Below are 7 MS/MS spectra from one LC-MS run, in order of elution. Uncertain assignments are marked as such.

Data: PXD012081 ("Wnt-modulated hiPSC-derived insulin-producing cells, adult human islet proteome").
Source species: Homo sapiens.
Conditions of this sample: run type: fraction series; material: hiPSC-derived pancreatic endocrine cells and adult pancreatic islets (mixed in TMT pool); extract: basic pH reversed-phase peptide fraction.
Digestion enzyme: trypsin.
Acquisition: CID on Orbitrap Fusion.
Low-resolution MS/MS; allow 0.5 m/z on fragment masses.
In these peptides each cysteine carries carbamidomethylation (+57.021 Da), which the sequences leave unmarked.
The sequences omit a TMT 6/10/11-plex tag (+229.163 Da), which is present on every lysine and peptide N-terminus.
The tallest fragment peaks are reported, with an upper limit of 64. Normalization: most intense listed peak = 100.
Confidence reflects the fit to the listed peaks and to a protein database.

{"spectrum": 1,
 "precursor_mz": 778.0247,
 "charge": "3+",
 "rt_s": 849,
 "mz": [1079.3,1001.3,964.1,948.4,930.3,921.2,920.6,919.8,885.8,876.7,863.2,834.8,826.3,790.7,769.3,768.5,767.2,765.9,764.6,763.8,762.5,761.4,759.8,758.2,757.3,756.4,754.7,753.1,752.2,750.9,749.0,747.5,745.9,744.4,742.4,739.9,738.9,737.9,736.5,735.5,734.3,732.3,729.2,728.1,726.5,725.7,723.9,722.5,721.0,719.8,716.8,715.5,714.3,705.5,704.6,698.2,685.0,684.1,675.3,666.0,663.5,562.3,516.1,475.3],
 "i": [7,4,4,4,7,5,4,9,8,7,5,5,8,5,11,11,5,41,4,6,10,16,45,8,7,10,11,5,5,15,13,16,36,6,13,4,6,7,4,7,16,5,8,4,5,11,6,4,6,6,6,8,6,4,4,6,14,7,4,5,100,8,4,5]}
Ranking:
1. QMESSEGSSNTTEATSGSGVR selected as M+1 (confidence 90%)
Matched peaks:
475.3: y(5)
562.3: y(6)
663.5: y(7)
725.7: b(12)-H2O++
734.3: y(8)
735.5: y(8) iso1
761.4: y(16)-H2O++

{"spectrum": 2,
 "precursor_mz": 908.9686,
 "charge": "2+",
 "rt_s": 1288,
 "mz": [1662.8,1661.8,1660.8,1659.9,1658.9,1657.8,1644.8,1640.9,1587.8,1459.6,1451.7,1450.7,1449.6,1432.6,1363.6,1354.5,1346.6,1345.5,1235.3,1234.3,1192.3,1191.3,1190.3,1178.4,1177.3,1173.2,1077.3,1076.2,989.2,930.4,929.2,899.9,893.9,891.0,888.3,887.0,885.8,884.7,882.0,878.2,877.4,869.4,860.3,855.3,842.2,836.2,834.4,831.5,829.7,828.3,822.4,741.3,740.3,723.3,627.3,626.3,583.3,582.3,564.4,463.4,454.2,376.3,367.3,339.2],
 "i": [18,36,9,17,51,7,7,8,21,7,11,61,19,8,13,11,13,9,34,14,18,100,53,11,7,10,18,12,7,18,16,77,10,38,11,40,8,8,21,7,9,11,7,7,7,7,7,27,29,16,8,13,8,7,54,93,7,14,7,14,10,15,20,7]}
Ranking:
1. HSQGTFTSDYSK selected as M+1 (confidence 99%)
Matched peaks:
339.2: a(1)
367.3: b(1)
376.3: y(1)
454.2: b(2)
463.4: y(2)
564.4: b(3)-H2O
582.3: b(3)
583.3: b(3) iso1
626.3: y(3)
740.3: b(5)
741.3: y(4)
828.3: y(5)
869.4: b(6)-H2O
899.9: prec-H2O++
929.2: y(6)
1177.3: y(8)
1190.3: b(9)
1234.3: y(9)
1345.5: y(10)-NH3
1432.6: y(11)-NH3
1449.6: y(11)

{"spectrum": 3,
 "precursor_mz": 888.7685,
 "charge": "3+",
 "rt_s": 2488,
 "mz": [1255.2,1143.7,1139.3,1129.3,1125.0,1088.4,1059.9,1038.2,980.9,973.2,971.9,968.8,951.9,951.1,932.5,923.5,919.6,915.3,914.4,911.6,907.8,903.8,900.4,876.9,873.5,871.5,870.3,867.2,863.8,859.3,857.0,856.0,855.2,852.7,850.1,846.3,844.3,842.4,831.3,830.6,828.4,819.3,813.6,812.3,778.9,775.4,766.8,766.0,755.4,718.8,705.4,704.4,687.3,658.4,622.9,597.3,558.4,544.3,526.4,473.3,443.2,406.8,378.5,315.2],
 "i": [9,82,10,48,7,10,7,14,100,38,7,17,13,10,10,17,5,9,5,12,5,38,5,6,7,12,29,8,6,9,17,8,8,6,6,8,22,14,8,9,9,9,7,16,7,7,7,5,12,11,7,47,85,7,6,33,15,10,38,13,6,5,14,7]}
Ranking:
1. WLNSGRGDEASEEGQN(deam)GSSPK (confidence 98%)
Matched peaks:
473.3: y(2)
558.4: b(8)++
658.4: b(10)++
687.3: y(5)-NH3
704.4: y(5)
705.4: y(5) iso1
775.4: y(13)++
819.3: y(6)
859.3: b(14)++
914.4: b(15)-H2O++
923.5: b(15)++
971.9: b(16)-H2O++
980.9: b(16)++
1125.0: y(20)++

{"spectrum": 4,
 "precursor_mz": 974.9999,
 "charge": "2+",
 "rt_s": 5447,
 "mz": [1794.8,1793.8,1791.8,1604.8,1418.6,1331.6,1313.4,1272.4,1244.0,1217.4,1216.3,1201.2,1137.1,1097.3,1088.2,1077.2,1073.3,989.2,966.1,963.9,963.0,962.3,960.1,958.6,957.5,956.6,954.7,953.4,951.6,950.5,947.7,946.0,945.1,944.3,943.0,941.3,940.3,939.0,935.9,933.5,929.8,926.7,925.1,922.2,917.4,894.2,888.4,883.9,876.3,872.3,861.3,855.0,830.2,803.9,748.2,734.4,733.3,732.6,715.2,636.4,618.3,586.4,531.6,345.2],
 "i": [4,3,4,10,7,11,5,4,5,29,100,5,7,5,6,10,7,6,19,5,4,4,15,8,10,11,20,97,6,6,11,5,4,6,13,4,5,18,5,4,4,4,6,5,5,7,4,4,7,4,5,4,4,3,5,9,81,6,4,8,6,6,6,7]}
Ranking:
1. DWSN(deam)GAVLQASSQLSR (confidence 98%)
Matched peaks:
345.2: b(1)
618.3: b(3)
715.2: b(4)-H2O
733.3: b(4)
734.4: b(4) iso1
748.2: y(7)
861.3: b(6)
876.3: y(8)
960.1: b(7)
966.1: prec-H2O++
1073.3: b(8)
1216.3: y(12)
1217.4: y(12) iso1
1272.4: b(10)
1331.6: y(13)
1604.8: y(15)

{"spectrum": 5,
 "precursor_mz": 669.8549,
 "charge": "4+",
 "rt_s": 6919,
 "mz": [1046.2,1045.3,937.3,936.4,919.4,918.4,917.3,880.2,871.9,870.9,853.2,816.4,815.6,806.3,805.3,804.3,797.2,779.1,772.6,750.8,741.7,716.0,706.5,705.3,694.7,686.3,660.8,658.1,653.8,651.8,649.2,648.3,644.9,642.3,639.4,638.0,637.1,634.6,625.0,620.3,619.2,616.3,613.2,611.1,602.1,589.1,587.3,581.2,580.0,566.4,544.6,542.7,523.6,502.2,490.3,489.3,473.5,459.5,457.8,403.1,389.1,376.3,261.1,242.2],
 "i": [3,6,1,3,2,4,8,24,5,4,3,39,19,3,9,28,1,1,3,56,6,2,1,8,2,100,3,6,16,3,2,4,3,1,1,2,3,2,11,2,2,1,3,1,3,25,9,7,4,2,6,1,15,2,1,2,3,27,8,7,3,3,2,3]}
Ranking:
1. VCSEVLQMEPDNVNALKDR selected as M+1 (confidence 99%)
Matched peaks:
587.3: y(13)+++
625.0: y(14)+++
637.1: y(9)++
653.8: b(9)++
686.3: y(10)++
705.3: b(4)
706.5: b(4) iso1
750.8: y(11)++
804.3: b(5)
805.3: b(5) iso1
816.4: b(12)++ or y(12)++
880.2: y(13)++
917.3: b(6)
918.4: b(6) iso1
936.4: y(14)++

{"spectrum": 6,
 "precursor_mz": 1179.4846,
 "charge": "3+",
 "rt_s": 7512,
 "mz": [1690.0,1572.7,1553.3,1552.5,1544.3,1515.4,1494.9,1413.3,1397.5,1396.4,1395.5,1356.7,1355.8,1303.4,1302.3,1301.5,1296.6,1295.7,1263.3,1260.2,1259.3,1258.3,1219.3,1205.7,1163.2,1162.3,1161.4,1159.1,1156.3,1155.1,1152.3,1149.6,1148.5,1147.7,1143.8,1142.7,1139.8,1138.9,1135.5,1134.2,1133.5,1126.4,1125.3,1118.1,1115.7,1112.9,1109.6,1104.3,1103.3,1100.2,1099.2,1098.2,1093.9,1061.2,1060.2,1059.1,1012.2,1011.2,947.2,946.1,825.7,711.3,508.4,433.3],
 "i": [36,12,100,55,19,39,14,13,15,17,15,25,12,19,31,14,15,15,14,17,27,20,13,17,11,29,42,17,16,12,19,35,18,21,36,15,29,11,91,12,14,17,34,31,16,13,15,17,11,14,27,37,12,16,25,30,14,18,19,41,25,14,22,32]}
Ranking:
1. YDYCDILECEEECMHCSGENYDGK selected as M+2 (confidence 75%)
2. YDYCDILECEEECMHCSGEN(deam)YDGK selected as M+1 (confidence 15%)
The 1 Da shift has two readings: isotope or deamidation.
Matched peaks under the best match:
433.3: y(2)
711.3: y(4)
946.1: b(5)
947.2: b(5) iso1
1011.2: y(7)
1012.2: y(7) iso1
1059.1: b(6)
1060.2: b(6) iso1
1098.2: y(8)
1099.2: y(8) iso1
1138.9: b(15)++
1219.3: b(16)++
1258.3: y(9)
1301.5: b(8)
1355.8: b(19)++
1395.5: y(10)
1396.4: y(10) iso1

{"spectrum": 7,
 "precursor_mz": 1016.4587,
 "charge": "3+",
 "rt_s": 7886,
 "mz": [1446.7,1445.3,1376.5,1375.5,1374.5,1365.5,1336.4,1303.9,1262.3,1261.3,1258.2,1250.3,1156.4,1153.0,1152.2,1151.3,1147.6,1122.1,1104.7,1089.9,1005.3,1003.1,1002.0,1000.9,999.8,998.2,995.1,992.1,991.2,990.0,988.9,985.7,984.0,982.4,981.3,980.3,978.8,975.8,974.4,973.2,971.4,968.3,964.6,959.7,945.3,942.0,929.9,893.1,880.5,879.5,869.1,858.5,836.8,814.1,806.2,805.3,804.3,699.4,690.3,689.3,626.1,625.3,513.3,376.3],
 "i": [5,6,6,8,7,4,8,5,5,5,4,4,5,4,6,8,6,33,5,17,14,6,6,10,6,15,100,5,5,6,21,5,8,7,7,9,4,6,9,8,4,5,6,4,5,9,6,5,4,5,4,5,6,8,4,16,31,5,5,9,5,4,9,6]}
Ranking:
1. DCAIDPTCVLCM(ox)DCFQ(deam)DSVHK selected as M+1 (confidence 80%)
2. DCAIDPTCVLCM(ox)DCFQDSVHK selected as M+2 (confidence 10%)
The 1 Da shift has two readings: isotope or deamidation.
Matched peaks under the best match:
376.3: y(1)
513.3: y(2)
689.3: b(4)
690.3: b(4) iso1
699.4: y(4)
804.3: b(5)
805.3: b(5) iso1
836.8: y(11)++
974.4: a(7)
978.8: b(14)++
1122.1: y(16)++
1365.5: y(9)